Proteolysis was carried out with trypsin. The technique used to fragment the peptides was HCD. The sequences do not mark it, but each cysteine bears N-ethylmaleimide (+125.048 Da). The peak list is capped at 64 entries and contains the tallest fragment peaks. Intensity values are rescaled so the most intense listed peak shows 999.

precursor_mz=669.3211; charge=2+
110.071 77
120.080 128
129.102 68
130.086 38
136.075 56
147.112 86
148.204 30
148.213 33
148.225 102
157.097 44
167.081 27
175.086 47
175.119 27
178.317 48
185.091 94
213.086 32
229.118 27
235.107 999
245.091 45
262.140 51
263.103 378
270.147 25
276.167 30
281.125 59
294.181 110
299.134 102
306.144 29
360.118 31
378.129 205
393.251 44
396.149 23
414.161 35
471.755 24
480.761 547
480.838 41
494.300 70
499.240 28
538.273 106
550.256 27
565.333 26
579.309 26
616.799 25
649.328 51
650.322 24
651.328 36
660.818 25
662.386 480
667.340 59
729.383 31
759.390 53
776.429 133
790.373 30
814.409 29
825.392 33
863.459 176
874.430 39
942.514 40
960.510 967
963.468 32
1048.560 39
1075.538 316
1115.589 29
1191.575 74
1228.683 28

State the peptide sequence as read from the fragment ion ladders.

The 2+ precursor at m/z 669.3211 corresponds to a neutral mass of 1336.628 Da.

y ladder (C-terminus first), start = water + proton (19.018):
y1 147.112: +128.094 = K
y2 294.181: +147.069 = F
y3 393.251: +99.070 = V
y4 494.300: +101.049 = T
y5 565.333: +71.033 = A
y6 662.386: +97.053 = P
y7 776.429: +114.043 = N
y8 863.459: +87.030 = S
y9 960.510: +97.051 = P
y10 1075.538: +115.028 = D
Whole peptide (MH+) minus the last y ion: 262.10 = tentatively D + F, or M + M, order unknown

Start at 1.007 (a proton) and follow the b series from the N-terminus:
b2 263.103: +262.096 = tentatively D + F, or M + M, order unknown
b3 378.129: +115.026 = D

Sequence with mass gaps: <gap 262.096>DPSNPATVFK.

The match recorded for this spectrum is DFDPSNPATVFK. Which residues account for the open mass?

- DF: calculated 262.095, observed 262.096
Total: 1336.630 Da calculated, 1336.628 Da from the precursor.

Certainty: firm, 99%
Peaks accounted for: 147.112 is y1, 294.181 is y2, 393.251 is y3, 494.300 is y4, 565.333 is y5, 662.386 is y6, 776.429 is y7, 863.459 is y8, 960.510 is y9, 480.761 is y9 2+, 1075.538 is y10, 538.273 is y10 2+, 263.103 is b2, 378.129 is b3, 129.102 is y1-H2O, 130.086 is y1-NH3, 471.755 is y9-H2O 2+, 245.091 is b2-H2O, 360.118 is b3-H2O, 235.107 is a2, 157.097 is PS-CO internal, 167.081 is PS-H2O internal, 185.091 is PS internal, 213.086 is DP internal, 270.147 is PAT internal, 281.125 is PSN-H2O internal, 299.134 is PSN internal, 414.161 is DPSN internal, 120.080 is F immonium